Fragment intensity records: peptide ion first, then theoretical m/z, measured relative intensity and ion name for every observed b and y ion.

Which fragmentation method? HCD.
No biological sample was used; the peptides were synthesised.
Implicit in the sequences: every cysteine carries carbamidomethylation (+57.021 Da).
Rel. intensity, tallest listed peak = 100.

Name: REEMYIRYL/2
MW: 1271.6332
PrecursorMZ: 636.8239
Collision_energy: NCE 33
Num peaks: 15
132.102 11 y1
286.151 7 b2
295.165 34 y2
415.194 26 b3
451.266 8 y3
489.745 100 b7^2+
546.234 24 b4
564.350 6 y4
571.277 12 b8^2+
709.297 75 b5
727.414 7 y5
822.381 37 b6
858.454 42 y6
987.497 35 y7
1116.539 54 y8

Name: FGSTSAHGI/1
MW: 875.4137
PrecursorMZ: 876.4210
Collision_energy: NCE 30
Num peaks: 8
326.182 100 y3
397.219 17 y4
484.251 7 y5
551.246 4 b6
585.299 8 y6
672.331 6 y7
688.305 44 b7
745.326 17 b8

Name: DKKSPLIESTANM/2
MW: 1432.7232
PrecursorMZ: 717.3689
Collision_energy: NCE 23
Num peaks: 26
150.058 7 y1
244.129 15 b2
264.101 59 y2
335.138 16 y3
372.224 18 b3
436.186 8 y4
459.256 30 b4
499.779 2 b9^2+
523.218 17 y5
550.303 8 b10^2+
585.822 28 b11^2+
642.843 100 b12^2+
652.261 31 y6
659.855 42 y12^2+
669.393 16 b6
765.345 10 y7
782.477 53 b7
878.429 1 y8
911.520 23 b8
975.482 16 y9
998.552 8 b9
1062.514 7 y10
1099.599 8 b10
1170.636 23 b11
1190.609 6 y11
1284.679 2 b12

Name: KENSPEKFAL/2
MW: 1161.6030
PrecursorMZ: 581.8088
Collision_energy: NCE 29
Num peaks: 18
132.102 15 y1
203.139 23 y2
258.145 6 b2
350.207 11 y3
372.188 5 b3
459.220 17 b4
478.302 9 y4
480.743 43 b8^2+
516.261 100 b9^2+
556.273 3 b5
685.315 24 b6
704.398 26 y6
791.430 10 y7
813.410 49 b7
905.473 22 y8
960.479 20 b8
1031.516 9 b9
1034.515 28 y9